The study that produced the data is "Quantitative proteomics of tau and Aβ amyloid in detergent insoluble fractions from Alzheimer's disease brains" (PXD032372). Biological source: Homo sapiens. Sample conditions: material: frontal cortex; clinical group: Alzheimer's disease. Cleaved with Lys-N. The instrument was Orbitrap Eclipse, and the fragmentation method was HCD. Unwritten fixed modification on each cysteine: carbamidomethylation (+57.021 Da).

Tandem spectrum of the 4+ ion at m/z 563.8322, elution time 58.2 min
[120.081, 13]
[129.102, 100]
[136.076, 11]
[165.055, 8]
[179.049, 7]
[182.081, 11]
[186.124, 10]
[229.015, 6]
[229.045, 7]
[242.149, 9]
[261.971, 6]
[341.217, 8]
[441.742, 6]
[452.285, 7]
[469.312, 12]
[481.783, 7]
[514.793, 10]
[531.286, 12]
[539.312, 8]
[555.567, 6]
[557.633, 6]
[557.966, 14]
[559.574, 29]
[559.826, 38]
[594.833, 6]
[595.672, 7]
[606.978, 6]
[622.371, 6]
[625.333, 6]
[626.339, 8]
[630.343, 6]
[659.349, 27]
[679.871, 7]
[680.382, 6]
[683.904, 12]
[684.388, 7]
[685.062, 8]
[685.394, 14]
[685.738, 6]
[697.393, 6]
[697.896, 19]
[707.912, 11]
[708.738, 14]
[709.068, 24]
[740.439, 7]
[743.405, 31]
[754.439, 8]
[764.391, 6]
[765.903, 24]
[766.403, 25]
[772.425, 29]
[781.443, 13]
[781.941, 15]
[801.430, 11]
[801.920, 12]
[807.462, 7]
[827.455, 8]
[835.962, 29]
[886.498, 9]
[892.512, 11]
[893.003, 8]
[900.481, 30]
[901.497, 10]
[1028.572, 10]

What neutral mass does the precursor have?
2251.300 Da, from (m/z − 1.00728) × 4.

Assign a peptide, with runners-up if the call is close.
KAGLVIGKGGETIKQLQERAGV, high, 99%

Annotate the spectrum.
559.826 precursor-NH3^4+ isotope, 743.405 y14^2+, 900.481 y8, 559.574 precursor-NH3^4+, 772.425 y7, 835.962 y16^2+, 659.349 y6, 709.068 y21^3+ isotope, 685.394 y20^3+ isotope, 708.738 y21^3+, 120.081 b3-H2O^2+, 469.312 b5, 531.286 y5, 892.512 y17^2+, 1028.572 y9, 514.793 y9^2+, 242.149 internal AGL, 827.455 y16-NH3^2+, 685.062 y20^3+, 341.217 internal AGLV, 452.285 b5-NH3, 807.462 y15^2+, 441.742 y8-H2O^2+, 557.633 y16^3+

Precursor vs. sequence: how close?
The error is -0.7 ppm, given a calculated m/z of 563.8326.

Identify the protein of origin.
Far upstream element-binding protein 1 (FUBP1, Q96AE4), residues 196 to 217 (not unique: other genes encoding it, 1).